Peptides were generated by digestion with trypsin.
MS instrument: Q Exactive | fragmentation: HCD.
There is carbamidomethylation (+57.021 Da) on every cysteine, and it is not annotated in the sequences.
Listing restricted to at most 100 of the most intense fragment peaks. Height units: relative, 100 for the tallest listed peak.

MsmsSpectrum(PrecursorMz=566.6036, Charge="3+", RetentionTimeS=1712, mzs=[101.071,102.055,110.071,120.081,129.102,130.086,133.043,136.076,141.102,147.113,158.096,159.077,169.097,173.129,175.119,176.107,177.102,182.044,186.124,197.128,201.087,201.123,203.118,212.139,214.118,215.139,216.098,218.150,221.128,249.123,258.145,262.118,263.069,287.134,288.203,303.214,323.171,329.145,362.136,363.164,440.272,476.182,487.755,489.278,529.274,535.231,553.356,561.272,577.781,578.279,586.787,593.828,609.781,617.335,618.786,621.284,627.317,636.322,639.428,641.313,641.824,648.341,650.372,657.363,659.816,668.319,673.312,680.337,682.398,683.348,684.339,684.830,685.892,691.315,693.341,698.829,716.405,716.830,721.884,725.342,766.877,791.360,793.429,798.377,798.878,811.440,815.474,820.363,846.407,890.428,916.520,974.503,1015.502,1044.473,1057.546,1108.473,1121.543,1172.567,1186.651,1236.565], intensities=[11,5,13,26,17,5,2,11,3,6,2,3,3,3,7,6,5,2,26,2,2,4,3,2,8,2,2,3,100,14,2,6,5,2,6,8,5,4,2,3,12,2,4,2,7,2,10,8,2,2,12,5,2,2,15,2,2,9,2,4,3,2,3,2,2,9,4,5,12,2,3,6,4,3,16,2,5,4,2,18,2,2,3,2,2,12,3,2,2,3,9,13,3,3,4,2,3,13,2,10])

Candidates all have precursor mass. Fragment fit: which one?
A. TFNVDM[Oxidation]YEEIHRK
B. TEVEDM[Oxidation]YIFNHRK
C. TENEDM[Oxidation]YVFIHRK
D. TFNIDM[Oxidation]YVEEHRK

The answer is A.

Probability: 0.99
Fragment ions: imm. E 102.055, imm. H 110.071, imm. F 120.081, y1-H2O 129.102, y1-NH3 130.086, imm. Y 136.076, y1 147.113, internal-NV-CO 186.124, internal-NV 214.118, a2 221.128, b2 249.123, internal-FN 262.118, internal-DM[Oxidation] 263.069, y2 303.214, internal-NVD 329.145, internal-VDM[Oxidation] 362.136, b3 363.164, y3 440.272, internal-NVDM[Oxidation] 476.182, y7++ 487.755, y8-CH4SO++ 529.274, y4 553.356, y8++ 561.272, y9-CH4SO++ 586.787, y9-H2O++ 609.781, y9++ 618.786, y10-CH4SO++ 636.322, y10++ 668.319, y5 682.398, y11-CH4SO++ 693.341, y11-NH3++ 716.830, y11++ 725.342, y12-CH4SO++ 766.877, y6-H2O 793.429, y12++ 798.878, y6 811.440, y7 974.503, y8-CH4SO 1057.546, y8 1121.543, y9-CH4SO 1172.567, y9 1236.565
Looks chimeric with: LSQALGNVTVVQKGER/3 at m/z 566.99, with y1 175.119, b2 201.123, y4 489.278, y5 617.335, y6 716.405, y7 815.474, y8 916.520, y11 1186.651